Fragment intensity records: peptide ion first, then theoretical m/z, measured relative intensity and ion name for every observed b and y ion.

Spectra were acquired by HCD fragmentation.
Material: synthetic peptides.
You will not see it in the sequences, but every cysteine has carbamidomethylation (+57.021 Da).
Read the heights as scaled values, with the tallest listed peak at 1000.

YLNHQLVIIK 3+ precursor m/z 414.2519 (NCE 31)
147.1128 ... 1000 "y1" / 187.1441 ... 49 "y3++" / 236.6783 ... 8 "y4++" / 260.1969 ... 437 "y2" /
264.6319 ... 25 "b4++" / 277.1547 ... 167 "b2" / 328.6612 ... 61 "b5++" / 357.2496 ... 7 "y6++" /
373.2809 ... 350 "y3" / 385.2032 ... 49 "b6++" / 425.7791 ... 732 "y7++" / 472.3493 ... 218 "y4" /
482.8005 ... 389 "y8++" / 528.2565 ... 31 "b4" / 539.3426 ... 332 "y9++" / 585.4334 ... 174 "y5" /
656.3151 ... 93 "b5" / 713.4920 ... 262 "y6" / 769.3992 ... 37 "b6" / 850.5509 ... 108 "y7" /
868.4676 ... 62 "b7"

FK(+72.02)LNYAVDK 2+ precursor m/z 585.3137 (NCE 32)
147.1128 ... 701 "y1" / 262.1397 ... 463 "y2" / 348.1918 ... 720 "b2" / 355.1794 ... 21 "y6++" /
361.2082 ... 287 "y3" / 405.2133 ... 35 "b6++" / 432.2453 ... 280 "y4" / 461.2758 ... 188 "b3" /
511.7795 ... 77 "y8++" / 595.3086 ... 211 "y5" / 709.3515 ... 374 "y6" / 738.3821 ... 100 "b5" /
809.4192 ... 54 "b6" / 822.4356 ... 1000 "y7" / 908.4876 ... 52 "b7" / 1022.5517 ... 237 "y8"

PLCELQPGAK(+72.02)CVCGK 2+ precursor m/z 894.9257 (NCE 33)
147.1128 ... 396 "y1" / 204.1343 ... 486 "y2" / 211.1441 ... 1000 "b2"

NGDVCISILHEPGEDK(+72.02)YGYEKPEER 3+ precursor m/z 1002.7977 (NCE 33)
172.0717 ... 945 "b2" / 175.1190 ... 526 "y1" / 287.0986 ... 989 "b3" / 304.1616 ... 459 "y2" /
530.2569 ... 1000 "y4" / 585.7749 ... 119 "y9++" / 658.3519 ... 603 "y5" / 787.3945 ... 308 "y6" /
884.9048 ... 323 "y14++" / 949.4261 ... 202 "y15++" / 950.4578 ... 463 "y7" / 1007.4792 ... 733 "y8" /
1170.5426 ... 465 "y9" / 1174.5557 ... 206 "y19++" / 1370.6587 ... 432 "y10" / 1485.6857 ... 143 "y11" /
1768.8025 ... 622 "y14"

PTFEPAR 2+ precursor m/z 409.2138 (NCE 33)
175.1190 ... 386 "y1" / 199.1077 ... 153 "b2" / 246.1561 ... 24 "y2" / 343.2088 ... 804 "y3" /
346.1761 ... 23 "b3" / 472.2514 ... 214 "y4" / 475.2187 ... 32 "b4" / 619.3198 ... 799 "y5" /
720.3675 ... 1000 "y6"